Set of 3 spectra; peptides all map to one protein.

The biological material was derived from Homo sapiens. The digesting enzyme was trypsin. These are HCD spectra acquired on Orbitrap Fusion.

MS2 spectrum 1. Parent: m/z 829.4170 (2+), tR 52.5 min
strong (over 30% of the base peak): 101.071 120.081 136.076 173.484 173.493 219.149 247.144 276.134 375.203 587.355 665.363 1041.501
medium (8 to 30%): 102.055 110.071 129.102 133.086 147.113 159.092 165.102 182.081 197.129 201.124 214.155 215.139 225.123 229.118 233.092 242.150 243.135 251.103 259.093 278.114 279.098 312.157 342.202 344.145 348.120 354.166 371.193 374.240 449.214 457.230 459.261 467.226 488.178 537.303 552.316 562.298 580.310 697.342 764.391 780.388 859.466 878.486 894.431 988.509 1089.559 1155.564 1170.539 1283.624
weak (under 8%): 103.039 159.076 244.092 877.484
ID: VFQLEFNDGAYNIK
Chance of being right: 0.99
Peak assignments:
101.071: Imm-Q
102.055: Imm-E
120.081: Imm-F
129.102: y1-H2O
136.076: Imm-Y
147.113: y1
214.155: internal QL-CO
215.139: internal LE-CO
219.149: a2
225.123: internal LE-H2O
242.150: internal QL
243.135: internal LE
244.092: internal DGA
247.144: b2
276.134: internal FQ
278.114: internal YN
371.193: internal QLE
374.240: y3
375.203: b3
537.303: y4
665.363: y6
697.342: y12-H2O(2+)
764.391: b6
780.388: y7
894.431: y8
1041.501: y9
1170.539: y10
1283.624: y11

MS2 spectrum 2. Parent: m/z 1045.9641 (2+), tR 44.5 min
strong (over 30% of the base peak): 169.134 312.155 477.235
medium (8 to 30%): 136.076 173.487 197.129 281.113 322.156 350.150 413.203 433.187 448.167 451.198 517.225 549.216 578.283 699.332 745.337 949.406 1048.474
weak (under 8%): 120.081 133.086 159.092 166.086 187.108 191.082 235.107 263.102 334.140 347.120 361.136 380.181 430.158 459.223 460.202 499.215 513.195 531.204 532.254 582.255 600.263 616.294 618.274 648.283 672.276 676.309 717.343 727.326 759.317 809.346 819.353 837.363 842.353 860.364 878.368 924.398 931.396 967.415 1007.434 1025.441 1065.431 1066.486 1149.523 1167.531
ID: YWTVGSDSAVTSSGDTPVDF
Chance of being right: 0.99
Peak assignments:
120.081: Imm-F
136.076: Imm-Y
159.092: Imm-W
166.086: y1
169.134: internal PV-CO
197.129: internal PV
263.102: y2-H2O
281.113: y2
312.155: internal PVD
322.156: a2
347.120: internal GSDS
350.150: b2
361.136: internal SDSA
380.181: y3
413.203: internal DTPV
433.187: b3-H2O
451.198: b3
459.223: y4-H2O
477.235: y4
532.254: b4-H2O
578.283: y5
676.309: b6-H2O
809.346: b7
819.353: y8-H2O
837.363: y8
878.368: b8-H2O
924.398: y9
949.406: b9-H2O
967.415: b9
1007.434: y10-H2O
1025.441: y10
1048.474: b10-H2O
1066.486: b10
1149.523: b11-H2O
1167.531: b11

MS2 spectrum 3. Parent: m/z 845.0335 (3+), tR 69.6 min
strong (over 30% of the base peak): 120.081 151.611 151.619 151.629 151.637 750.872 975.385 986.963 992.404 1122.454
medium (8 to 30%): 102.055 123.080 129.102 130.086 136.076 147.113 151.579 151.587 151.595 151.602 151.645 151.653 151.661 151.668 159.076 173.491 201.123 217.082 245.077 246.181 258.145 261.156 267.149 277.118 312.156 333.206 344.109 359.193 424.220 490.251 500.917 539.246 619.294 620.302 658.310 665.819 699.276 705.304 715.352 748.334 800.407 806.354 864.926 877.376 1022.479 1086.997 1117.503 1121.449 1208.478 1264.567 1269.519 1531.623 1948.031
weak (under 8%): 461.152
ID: SAVTSSGDTPVDFFFEFC[Carbamidomethyl]DYNK
Chance of being right: 0.99
Peak assignments:
102.055: Imm-E
120.081: Imm-F
129.102: y1-H2O
130.086: y1-NH3
136.076: Imm-Y
147.113: y1
159.076: b2
258.145: b3
261.156: y2
312.156: internal PVD
359.193: b4
424.220: y3
539.246: y4
699.276: y5
705.304: b8
806.354: b9
975.385: y7
992.404: y16-NH3(2+)
1117.503: b12
1122.454: y8
1264.567: b13
1269.519: y9
1531.623: y11

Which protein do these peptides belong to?
Fascin (FSCN1, Q16658).

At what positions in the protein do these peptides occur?
VFQLEFNDGAYNIK (413-426), YWTVGSDSAVTSSGDTPVDF (432-451), SAVTSSGDTPVDFFFEFCDYNK (439-460).

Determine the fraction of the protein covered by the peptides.
43 of 493 residues, which is 9%.